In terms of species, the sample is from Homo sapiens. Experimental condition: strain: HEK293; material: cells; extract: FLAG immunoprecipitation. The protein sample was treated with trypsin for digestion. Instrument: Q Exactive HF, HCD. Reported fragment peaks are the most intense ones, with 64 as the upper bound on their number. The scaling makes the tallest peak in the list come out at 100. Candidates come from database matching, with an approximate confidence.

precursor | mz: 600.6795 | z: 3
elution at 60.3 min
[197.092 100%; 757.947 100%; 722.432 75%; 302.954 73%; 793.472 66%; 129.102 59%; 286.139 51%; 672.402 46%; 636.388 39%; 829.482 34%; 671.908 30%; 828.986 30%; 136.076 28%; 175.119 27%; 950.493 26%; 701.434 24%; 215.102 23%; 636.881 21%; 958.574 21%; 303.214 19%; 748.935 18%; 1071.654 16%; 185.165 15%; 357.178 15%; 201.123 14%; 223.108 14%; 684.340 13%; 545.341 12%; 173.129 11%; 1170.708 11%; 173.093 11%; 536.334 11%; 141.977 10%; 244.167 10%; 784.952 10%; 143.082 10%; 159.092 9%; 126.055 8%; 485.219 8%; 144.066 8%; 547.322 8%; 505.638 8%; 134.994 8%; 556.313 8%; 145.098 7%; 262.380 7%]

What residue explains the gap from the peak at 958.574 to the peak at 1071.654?
Delta = 113.080; match: leucine or isoleucine (L/I) (residue mass 113.084).

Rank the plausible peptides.
[Acetyl]-TAAATATVLKEGVLEKR - 99%

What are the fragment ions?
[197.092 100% [b(2)-H2O]; 757.947 100% [y(14)++]; 722.432 75% [y(13)++]; 302.954 73% [unknown]; 793.472 66% [y(15)++]; 129.102 59% [unknown]; 286.139 51% [b(3)]; 672.402 46% [unknown]; 636.388 39% [y(11)++]; 829.482 34% [y(16)++ isotope]; 671.908 30% [y(12)++]; 828.986 30% [y(16)++]; 136.076 28% [unknown]; 175.119 27% [y(1)]; 950.493 26% [unknown]; 701.434 24% [y(6)]; 215.102 23% [b(2)]; 636.881 21% [unknown]; 958.574 21% [y(8)]; 303.214 19% [y(2)]; 748.935 18% [unknown]; 1071.654 16% [y(9)]; 185.165 15% [unknown]; 357.178 15% [b(4)]; 201.123 14% [int TV]; 223.108 14% [unknown]; 684.340 13% [unknown]; 545.341 12% [y(4)]; 173.129 11% [int TV-CO]; 1170.708 11% [unknown]; 173.093 11% [int AT]; 536.334 11% [y(9)++]; 141.977 10% [unknown]; 244.167 10% [unknown]; 784.952 10% [y(15)-NH3++]; 143.082 10% [int AA]; 159.092 9% [unknown]; 126.055 8% [unknown]; 485.219 8% [unknown]; 144.066 8% [b(1)]; 547.322 8% [unknown]; 505.638 8% [y(14)+++]; 134.994 8% [unknown]; 556.313 8% [unknown]; 145.098 7% [int AT-CO]; 262.380 7% [unknown]]